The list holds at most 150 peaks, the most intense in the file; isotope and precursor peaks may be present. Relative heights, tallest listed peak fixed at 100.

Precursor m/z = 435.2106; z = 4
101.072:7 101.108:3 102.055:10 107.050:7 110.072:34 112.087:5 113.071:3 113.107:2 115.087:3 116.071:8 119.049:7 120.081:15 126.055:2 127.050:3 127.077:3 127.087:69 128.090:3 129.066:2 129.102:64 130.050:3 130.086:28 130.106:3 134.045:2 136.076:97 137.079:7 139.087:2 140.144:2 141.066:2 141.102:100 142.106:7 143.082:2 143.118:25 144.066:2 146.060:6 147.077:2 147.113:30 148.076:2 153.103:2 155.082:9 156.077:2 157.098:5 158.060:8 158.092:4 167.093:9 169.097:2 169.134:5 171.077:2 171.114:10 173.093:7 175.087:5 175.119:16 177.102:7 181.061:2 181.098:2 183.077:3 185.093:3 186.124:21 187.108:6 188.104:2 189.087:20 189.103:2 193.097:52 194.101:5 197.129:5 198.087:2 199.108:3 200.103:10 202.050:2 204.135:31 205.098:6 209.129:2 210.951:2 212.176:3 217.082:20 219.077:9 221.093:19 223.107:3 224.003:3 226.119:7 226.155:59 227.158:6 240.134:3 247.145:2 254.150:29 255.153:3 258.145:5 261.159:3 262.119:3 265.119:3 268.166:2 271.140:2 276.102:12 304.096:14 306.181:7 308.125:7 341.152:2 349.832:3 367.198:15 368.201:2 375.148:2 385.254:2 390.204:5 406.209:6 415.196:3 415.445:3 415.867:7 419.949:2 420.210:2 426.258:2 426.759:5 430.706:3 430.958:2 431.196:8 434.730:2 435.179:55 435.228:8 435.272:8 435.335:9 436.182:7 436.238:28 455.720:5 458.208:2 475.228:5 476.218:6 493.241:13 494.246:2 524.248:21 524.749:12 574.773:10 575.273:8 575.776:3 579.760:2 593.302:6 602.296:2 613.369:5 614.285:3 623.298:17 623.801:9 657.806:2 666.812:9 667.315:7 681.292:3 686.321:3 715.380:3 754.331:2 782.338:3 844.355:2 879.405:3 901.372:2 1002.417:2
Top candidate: (+57.02)-KGYSPTHREEEYGK
Estimated probability: 0.70
Lower-ranked matches: other 0.30
Ion assignments: 147.113 -> y1; 204.135 -> y2; 367.198 -> y3; 754.331 -> y6; 455.720 -> y7++; 524.248 -> y8++; 349.832 -> y8+++; 574.773 -> y9++; 623.298 -> y10++; 415.867 -> y10+++; 666.812 -> y11++; 186.124 -> b1; 406.209 -> b3; 493.241 -> b4; 686.321 -> b11++; 129.102 -> y1-H2O; 130.086 -> y1-NH3; 187.108 -> y2-NH3; 657.806 -> y11-H2O++; 226.119 -> b2-NH3; 113.071 -> b2-H2O++; 475.228 -> b4-H2O; 476.218 -> b4-NH3; 430.706 -> parent-H2O++++; 430.958 -> parent-NH3++++; 308.125 -> GYS internal; 415.196 -> REE internal; 101.108 -> immonium K; 102.055 -> immonium E; 110.072 -> immonium H; 112.087 -> immonium R-NH3; 136.076 -> immonium Y; 130.106 -> y1-H2O isotope; 137.079 -> immonium Y isotope; 368.201 -> y3 isotope; 494.246 -> b4 isotope; 524.749 -> y8++ isotope; 575.273 -> y9++ isotope; 575.776 -> y9++ 2nd isotope; 623.801 -> y10++ isotope; 667.315 -> y11++ isotope

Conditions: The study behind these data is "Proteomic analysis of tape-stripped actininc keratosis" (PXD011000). Organism(s): Homo sapiens. Conditions of this sample: material: skin stratum corneum (tape strip); clinical group: normal skin. Protein digestion was performed with trypsin. The instrument was Q Exactive, and the fragmentation method was HCD.